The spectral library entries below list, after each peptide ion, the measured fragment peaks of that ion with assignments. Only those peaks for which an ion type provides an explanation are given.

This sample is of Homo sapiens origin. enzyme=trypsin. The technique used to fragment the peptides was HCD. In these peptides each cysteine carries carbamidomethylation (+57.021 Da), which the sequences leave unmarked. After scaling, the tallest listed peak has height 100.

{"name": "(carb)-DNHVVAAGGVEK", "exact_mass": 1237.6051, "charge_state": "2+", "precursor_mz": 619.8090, "Mz": [129.10,130.09,147.11,209.14,224.11,237.13,252.11,258.14,276.15,285.16,351.18,375.22,382.15,392.13,393.11,404.19,410.14,432.24,481.21,483.77,489.27,492.18,509.21,560.30,591.25,608.28,611.29,631.34,662.29,679.31,712.39,730.41,750.35,807.37,811.46,829.48,864.39,963.46,966.53], "h": [34,24,34,9,10,9,20,52,38,5,8,9,48,5,22,5,100,11,12,15,30,12,59,34,7,32,8,46,6,21,5,88,10,5,5,45,26,6,6], "label": ["y1-H2O","y1-NH3","y1","internal HV-CO","internal NH-CO","internal HV","internal NH","y2-H2O","y2","internal AGGV","internal NHV","y3","a3","b3-H2O","b3-NH3","b8²⁺","b3","y4","a4","y10²⁺","y5","b4-NH3","b4","y6","b5-NH3","b5","prec-NH3²⁺","y7","b6-NH3","b6","y8-H2O","y8","b7","b8","y9-H2O","y9","b9","b10","y10"]}
How sure: firm, 99%

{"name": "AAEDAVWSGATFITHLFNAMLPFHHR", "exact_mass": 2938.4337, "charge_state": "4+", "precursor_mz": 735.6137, "Mz": [102.06,104.05,110.07,115.09,120.08,143.08,159.09,175.12,187.07,201.09,245.08,258.16,272.12,274.12,286.14,286.15,298.10,312.18,316.11,347.18,369.14,387.15,430.19,449.24,458.19,529.26,557.26,693.36,704.03,704.37,733.04,760.39,795.07,806.44,810.91,867.45,937.48,940.99,941.49,991.51,1008.51,1055.55,1099.06,1122.57,1192.10,1192.60,1269.63], "h": [12,11,7,33,13,52,58,15,12,10,12,11,12,10,8,10,9,13,38,29,9,25,10,8,30,7,14,100,9,14,18,8,12,21,13,11,12,10,15,20,7,34,56,8,17,30,12], "label": ["imm E","imm M","imm H","a2","imm F","b2","imm W","y1","internal DA","internal AE","internal ED","internal VW-CO","b3","internal WS","internal DAV","internal VW","internal AED-H2O","y2","internal AED","y5²⁺","b4-H2O","b4","a5","y3","b5","a6","b6","y5","y18³⁺","y18³⁺ isotope","y19³⁺","y12²⁺","y20³⁺","y6","y13²⁺","y14²⁺","y7","y15²⁺","y15²⁺ isotope","y16²⁺","y8","y18²⁺","y19²⁺","y9","y20²⁺","y20²⁺ isotope","y10"]}
How sure: firm, 99%

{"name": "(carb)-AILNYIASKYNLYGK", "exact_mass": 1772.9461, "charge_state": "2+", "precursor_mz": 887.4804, "Mz": [129.10,130.09,136.08,147.11,157.13,185.13,186.12,199.18,200.14,204.13,216.13,227.17,228.13,249.16,250.12,277.15,278.11,287.17,313.22,341.22,367.20,391.20,455.26,462.23,480.28,522.28,594.32,601.30,618.32,757.39,773.91,885.48,955.48,972.51,1026.53,1043.55,1156.63,1319.69,1416.72,1433.74,1529.79,1546.81], "h": [11,3,13,4,5,7,5,5,21,21,5,4,100,4,10,3,12,3,4,54,16,22,16,3,7,3,12,4,21,15,3,6,6,14,5,32,14,12,6,11,4,5], "label": ["y1-H2O","y1-NH3","imm Y","y1","internal IA-CO","internal IA","y2-H2O","internal IL-CO","a2","y2","internal SK","internal IL","b2","internal YI-CO","internal NY-CO","internal YI","internal NY","internal ASK","a3","b3","y3","internal LNY","b4","internal NYIA","y4","y9²⁺","y5","b5-NH3","b5","y6","y13²⁺","y7","y8-NH3","y8","y9-NH3","y9","y10","y11","y12-NH3","y12","y13-NH3","y13"]}
How sure: firm, 99%

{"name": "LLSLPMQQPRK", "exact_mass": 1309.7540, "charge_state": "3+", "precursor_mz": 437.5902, "Mz": [129.10,147.11,173.13,183.15,199.18,200.64,201.11,201.12,211.14,227.18,229.10,254.16,296.20,298.18,303.21,314.21,357.16,383.24,400.27,409.28,411.26,427.29,434.23,442.74,485.22,499.28,506.34,510.31,511.30,524.35,528.33,639.36,656.38,787.42,884.48], "h": [7,5,31,4,59,3,16,16,3,17,12,3,11,3,3,9,13,3,59,7,3,5,11,100,6,7,6,3,4,5,33,14,50,19,54], "label": ["y1-H2O","y1","internal LS-CO","internal LP-CO","a2","y3²⁺","internal PM-CO","internal LS","internal LP","b2","internal PM","internal PR","b3-H2O","internal SLP","y2","b3","internal PMQ","y3-NH3","y3","b4-H2O","internal LSLP","b4","y7-NH3²⁺","y7²⁺","internal PMQQ","y8²⁺","b5-H2O","y4-H2O","y4-NH3","b5","y4","y5-NH3","y5","y6","y7"]}
How sure: firm, 99%